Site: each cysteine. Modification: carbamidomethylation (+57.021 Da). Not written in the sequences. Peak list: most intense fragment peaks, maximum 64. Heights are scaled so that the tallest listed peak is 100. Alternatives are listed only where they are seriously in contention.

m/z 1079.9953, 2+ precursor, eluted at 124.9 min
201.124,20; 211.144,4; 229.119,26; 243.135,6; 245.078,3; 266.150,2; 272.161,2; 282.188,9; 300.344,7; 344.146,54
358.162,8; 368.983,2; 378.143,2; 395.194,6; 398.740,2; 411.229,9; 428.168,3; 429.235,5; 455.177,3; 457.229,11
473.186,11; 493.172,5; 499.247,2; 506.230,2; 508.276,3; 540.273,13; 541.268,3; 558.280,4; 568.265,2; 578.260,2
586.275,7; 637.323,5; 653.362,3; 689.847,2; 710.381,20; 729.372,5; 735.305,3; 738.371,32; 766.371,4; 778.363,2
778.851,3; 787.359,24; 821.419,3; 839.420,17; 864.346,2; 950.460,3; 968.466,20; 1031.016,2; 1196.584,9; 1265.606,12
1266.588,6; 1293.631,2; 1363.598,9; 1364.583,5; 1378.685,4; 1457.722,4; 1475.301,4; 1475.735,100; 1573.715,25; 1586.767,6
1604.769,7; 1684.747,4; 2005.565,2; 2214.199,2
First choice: DLDLEPLS(ph)DLEEGLEETR(+6)
Confidence in the match: 0.99
Error: +4.6 ppm; Measured neutral mass: 2157.976 Da; Residues whose order the peaks leave open: D1-L2, P6-S8, D9-L10, T17-R18
Labelled peaks: 201.124 (a2); 211.144 (internal-PL); 229.119 (b2); 243.135 (internal-LE); 282.188 (y2); 344.146 (b3); 358.162 (internal-DLE); 378.143 (internal-PLS(ph)); 411.229 (y3); 429.235 (a4); 457.229 (b4); 493.172 (internal-PLS(ph)D); 540.273 (y4); 558.280 (a5); 568.265 (b5-H2O); 586.275 (b5); 653.362 (y5); 689.847 (y12-H3PO4^2); 710.381 (y6); 738.371 (y13-H3PO4^2); 778.363 (y13-H2O^2); 778.851 (y13-NH3^2); 787.359 (y13^2); 821.419 (y7-H2O); 839.420 (y7); 950.460 (y8-H2O); 968.466 (y8); 1031.016 (parent-H3PO4^2); 1196.584 (y10); 1265.606 (y11-H3PO4); 1378.685 (y12-H3PO4); 1475.735 (y13-H3PO4); 1573.715 (y13); 1604.769 (y14-H3PO4); 1684.747 (y14-H2O)

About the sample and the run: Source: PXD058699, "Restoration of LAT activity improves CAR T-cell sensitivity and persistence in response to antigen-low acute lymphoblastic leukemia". This sample is of Homo sapiens origin. Conditions of this sample: strain: Jurkat (CD22BBz CAR clone) co-incubated with NALM6; material: cells; time: 15 min co-incubation; extract: phosphopeptides (TiO2 and Fe-NTA enrichment); fraction: high pH fraction 11. The digest was prepared with trypsin. For these measurements the instrument was Q Exactive HF-X and fragmentation was done by HCD.